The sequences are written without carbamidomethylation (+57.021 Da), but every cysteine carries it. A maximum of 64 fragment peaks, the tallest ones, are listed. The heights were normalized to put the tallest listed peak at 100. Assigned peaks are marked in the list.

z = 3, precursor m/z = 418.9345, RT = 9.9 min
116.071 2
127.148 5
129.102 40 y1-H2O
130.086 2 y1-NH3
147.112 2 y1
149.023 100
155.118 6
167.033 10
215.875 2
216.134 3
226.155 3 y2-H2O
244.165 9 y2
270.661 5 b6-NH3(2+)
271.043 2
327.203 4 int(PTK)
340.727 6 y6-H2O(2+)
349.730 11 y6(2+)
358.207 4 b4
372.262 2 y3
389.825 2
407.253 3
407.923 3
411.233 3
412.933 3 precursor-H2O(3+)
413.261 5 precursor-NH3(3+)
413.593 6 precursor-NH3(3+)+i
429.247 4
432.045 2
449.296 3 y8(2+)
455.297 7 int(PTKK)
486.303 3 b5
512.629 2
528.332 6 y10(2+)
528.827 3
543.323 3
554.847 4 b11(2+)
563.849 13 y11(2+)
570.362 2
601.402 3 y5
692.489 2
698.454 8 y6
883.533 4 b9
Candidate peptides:
* KAASKAPTKKPK, probability 99%
PTMs: none; Molecular formula: C56H103N17O15; Theoretical neutral mass: 1253.7820 Da; Explained intensity: 49%; Bonds covered: 9 of 11; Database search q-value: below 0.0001; Protein match: Histone H1.0 (H1-0, P07305); Location: 128-139; Species: Homo sapiens; Measured neutral mass: 1253.782 Da; Order taken from the database: A3-S4, T8-K9

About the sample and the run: The study's record names Homo sapiens and Mus musculus. enzyme=trypsin. Which instrument? Q Exactive.